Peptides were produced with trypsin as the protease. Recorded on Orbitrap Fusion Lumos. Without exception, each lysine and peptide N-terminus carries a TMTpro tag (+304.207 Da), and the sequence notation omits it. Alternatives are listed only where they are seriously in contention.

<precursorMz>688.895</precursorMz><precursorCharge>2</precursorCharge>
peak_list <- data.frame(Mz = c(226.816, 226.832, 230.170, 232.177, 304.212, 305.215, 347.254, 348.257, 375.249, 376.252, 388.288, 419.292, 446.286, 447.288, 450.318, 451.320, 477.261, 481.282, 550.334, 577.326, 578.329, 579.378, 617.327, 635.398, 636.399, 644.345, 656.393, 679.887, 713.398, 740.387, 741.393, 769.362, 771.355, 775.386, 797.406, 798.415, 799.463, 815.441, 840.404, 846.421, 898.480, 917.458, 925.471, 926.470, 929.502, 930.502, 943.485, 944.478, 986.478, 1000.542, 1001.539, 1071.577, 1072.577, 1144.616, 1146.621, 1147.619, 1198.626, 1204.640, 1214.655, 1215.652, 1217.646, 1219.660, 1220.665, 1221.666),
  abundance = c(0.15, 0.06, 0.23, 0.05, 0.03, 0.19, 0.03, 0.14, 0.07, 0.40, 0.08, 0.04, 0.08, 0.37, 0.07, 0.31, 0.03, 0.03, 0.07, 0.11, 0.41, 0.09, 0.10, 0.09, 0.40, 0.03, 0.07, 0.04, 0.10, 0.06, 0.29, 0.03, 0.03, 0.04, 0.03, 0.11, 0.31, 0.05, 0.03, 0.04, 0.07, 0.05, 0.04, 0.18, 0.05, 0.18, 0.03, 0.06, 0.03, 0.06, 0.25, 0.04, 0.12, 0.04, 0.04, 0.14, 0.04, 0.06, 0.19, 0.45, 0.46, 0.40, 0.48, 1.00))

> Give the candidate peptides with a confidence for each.
AAMYGQK, 99%

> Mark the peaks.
{"578.329": "b3", "376.252": "b1", "636.399": "y3", "447.288": "b2", "799.463": "y4", "451.320": "y1", "741.393": "b4", "1001.539": "y6", "305.215": "whole tag", "930.502": "y5", "926.470": "b6", "348.257": "a1", "798.415": "b5", "713.398": "a4", "579.378": "y2", "550.334": "a3", "898.480": "a6", "679.887": "precursor-H2O++", "419.292": "a2"}